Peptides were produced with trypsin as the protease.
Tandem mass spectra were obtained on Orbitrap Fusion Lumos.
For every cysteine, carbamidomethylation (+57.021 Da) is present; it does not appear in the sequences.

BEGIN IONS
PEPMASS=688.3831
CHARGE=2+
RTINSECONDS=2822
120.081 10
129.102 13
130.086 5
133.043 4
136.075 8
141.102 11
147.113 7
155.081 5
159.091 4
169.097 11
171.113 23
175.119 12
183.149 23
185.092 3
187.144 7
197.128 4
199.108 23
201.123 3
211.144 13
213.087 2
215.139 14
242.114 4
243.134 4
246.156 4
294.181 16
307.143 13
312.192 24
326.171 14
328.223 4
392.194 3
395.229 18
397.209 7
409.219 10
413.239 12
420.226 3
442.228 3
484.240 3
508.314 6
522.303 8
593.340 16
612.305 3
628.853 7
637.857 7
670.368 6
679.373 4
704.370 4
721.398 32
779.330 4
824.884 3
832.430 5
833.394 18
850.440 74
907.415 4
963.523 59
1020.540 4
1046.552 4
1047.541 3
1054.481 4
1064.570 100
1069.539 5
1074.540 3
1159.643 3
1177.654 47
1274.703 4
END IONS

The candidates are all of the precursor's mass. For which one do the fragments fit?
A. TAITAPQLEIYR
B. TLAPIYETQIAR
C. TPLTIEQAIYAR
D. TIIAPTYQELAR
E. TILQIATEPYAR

C, peptide TPLTIEQAIYAR. How many b and y ions match? 3 for A, 5 for B, 15 for C, 6 for D and 7 for E.

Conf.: 99%
What each peak is: 136.08: imm(Y), 171.11: a2, 175.12: y1, 183.15: internal-PL-CO, 187.14: internal-LT-CO, 197.13: internal-LT-H2O, 199.11: b2, 211.14: internal-PL, 215.14: internal-LT, 243.13: internal-IE, 246.16: y2, 294.18: b3-H2O, 312.19: b3, 328.22: internal-LTI, 392.19: y3-NH3, 395.23: b4-H2O, 409.22: y3, 413.24: b4, 442.23: internal-IEQA, 508.31: b5-H2O, 522.30: y4, 593.34: y5, 628.85: y11-H2O²⁺, 637.86: y11²⁺, 679.37: parent-H2O²⁺, 704.37: y6-NH3, 721.40: y6, 832.43: y7-H2O, 850.44: y7, 963.52: y8, 1046.55: y9-H2O, 1047.54: y9-NH3, 1064.57: y9, 1159.64: y10-H2O, 1177.65: y10, 1274.70: y11